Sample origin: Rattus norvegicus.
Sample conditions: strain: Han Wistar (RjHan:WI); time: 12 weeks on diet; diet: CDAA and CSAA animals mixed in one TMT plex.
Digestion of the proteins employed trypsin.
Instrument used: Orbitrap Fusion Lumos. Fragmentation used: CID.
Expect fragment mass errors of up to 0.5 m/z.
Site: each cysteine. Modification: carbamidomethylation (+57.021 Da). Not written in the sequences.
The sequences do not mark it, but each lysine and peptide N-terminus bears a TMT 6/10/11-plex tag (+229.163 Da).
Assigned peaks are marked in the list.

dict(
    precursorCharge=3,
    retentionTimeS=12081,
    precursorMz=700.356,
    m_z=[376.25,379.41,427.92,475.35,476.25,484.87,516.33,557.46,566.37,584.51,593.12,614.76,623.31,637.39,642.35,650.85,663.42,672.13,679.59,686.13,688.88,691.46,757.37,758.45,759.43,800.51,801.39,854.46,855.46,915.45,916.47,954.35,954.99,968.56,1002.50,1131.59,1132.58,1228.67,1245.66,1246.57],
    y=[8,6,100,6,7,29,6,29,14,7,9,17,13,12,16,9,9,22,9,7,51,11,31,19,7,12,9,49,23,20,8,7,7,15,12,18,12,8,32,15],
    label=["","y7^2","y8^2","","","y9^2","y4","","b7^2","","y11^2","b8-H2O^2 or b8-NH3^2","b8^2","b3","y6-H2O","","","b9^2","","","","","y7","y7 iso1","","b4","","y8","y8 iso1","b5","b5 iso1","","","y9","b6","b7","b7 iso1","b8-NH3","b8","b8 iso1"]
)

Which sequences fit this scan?
IFFYDSENPPGSEVLR, probability 99%

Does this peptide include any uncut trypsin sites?
None.

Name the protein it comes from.
Serum paraoxonase/arylesterase 1 (Pon1, P55159), residues 291 to 306.